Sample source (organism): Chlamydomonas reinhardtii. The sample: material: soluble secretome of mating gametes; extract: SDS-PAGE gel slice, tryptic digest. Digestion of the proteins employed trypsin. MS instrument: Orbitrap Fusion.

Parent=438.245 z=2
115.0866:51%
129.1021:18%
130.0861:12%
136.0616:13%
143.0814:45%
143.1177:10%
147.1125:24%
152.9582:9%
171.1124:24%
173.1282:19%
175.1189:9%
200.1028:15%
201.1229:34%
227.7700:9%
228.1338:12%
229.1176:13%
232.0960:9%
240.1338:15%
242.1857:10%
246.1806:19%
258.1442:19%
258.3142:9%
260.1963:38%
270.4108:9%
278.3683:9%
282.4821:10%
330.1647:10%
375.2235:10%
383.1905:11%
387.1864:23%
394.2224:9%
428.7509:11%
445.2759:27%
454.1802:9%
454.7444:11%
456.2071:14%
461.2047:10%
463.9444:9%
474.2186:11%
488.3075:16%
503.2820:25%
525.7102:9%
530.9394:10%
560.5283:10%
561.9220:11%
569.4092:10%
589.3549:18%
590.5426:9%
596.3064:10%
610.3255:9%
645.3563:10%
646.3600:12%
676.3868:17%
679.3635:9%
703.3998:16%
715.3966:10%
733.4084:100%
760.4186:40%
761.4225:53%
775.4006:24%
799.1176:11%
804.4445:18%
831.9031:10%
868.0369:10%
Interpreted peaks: y1 147.11 | y2 260.20 | y3 375.22 | y4 488.31 | y5 589.35 | y6 676.39 | y7 733.41 | y8 804.44 | b2 143.08 | b3 200.10 | y1-18 129.10 | y1-17 130.09 | y2-18 242.19 | y7-18 715.40 | a2 115.09 | TID internal 330.16
First choice: AAGSTIDIK, probability 99%
Molecular formula: C37H66N10O14
Bond coverage: 8 of 8
From protein: Uncharacterized protein (CHLRE_06g278211v5, A8J8Z0)
Neutral mass: 874.475 Da
Stretches of unproven order: none
Probable co-eluting peptide: LGSIVQEK (2+, m/z 437.25): b2 171.11 | b3 258.14 | y4 503.28 | y6 703.40 | y7 760.42